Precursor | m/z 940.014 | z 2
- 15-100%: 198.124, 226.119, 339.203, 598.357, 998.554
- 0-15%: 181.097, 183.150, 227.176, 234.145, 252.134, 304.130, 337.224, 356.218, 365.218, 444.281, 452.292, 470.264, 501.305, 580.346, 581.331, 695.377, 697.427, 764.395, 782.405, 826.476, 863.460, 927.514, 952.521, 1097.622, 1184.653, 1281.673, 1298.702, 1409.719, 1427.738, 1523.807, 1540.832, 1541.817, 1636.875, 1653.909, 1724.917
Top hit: (+57.02)-PAILENSVATEVPGPLSK (confidence 75%)
Peak labels: a2 198.124; b2 226.119; int IL 227.176; y2 234.145; int PGP 252.134; b3 339.203; int ILE 356.218; int PGPL 365.218; y4 444.281; b4 452.292; int ILEN 470.264; y5 501.305; y6-18 580.346; b5 581.331; y6 598.357; b6 695.377; y7 697.427; b7-18 764.395; b7 782.405; y8 826.476; b8-18 863.460; y9 927.514; b9 952.521; y10 998.554; y11 1097.622; y12 1184.653; b12 1281.673; y13 1298.702; y14-18 1409.719; y14 1427.738; y15-17 1523.807; y15 1540.832; y16-17 1636.875; y16 1653.909

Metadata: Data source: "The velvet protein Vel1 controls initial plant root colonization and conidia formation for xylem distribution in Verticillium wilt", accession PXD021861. The sample was sourced from Verticillium dahliae JR2. Sample conditions: strain: JR2; material: mycelium; medium: potato dextrose medium; time: 72 h growth; extract: GFP-Trap affinity pull-down. Proteins were subjected to digestion with trypsin. Measurements were performed with Q Exactive HF as the instrument. Multiply charged fragments may be listed at their singly charged m/z, since the data were charge-deconvoluted.